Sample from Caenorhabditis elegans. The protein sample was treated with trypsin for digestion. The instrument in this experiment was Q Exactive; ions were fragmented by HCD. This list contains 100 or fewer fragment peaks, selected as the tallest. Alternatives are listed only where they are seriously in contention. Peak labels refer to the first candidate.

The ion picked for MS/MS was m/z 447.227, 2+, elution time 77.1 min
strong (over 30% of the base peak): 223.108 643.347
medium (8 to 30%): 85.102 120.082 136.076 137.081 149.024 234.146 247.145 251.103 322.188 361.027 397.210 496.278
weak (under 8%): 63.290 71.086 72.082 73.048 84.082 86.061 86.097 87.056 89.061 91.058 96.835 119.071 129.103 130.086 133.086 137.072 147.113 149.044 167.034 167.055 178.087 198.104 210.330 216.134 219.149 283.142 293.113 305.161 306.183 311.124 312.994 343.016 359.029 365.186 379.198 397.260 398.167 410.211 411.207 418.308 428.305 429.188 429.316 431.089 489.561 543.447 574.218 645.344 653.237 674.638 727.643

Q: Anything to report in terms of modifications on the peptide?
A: None to report.

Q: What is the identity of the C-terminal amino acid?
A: Lysine [K].

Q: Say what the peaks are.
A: 147.113 (y1 +K) | 234.146 (y2 +S) | 397.210 (y3 +Y) | 496.278 (y4 +V) | 643.347 (y5 +F) | 251.103 (b2 +SY) | 129.103 (y1-H2O) | 130.086 (y1-NH3) | 216.134 (y2-H2O) | 379.198 (y3-H2O) | 223.108 (a2) | 219.149 (internal FV-CO) | 247.145 (internal FV) | 410.211 (internal YFV) | 72.082 (V immonium) | 84.082 (K-NH3 immonium) | 120.082 (F immonium) | 136.076 (Y immonium)

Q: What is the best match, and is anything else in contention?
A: SYFVYSK - 99%

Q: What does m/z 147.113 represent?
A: m/z 147.113 = y1; the last residue (K), charge 1+.

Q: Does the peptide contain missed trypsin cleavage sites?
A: No missed cleavages.

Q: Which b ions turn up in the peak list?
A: b2.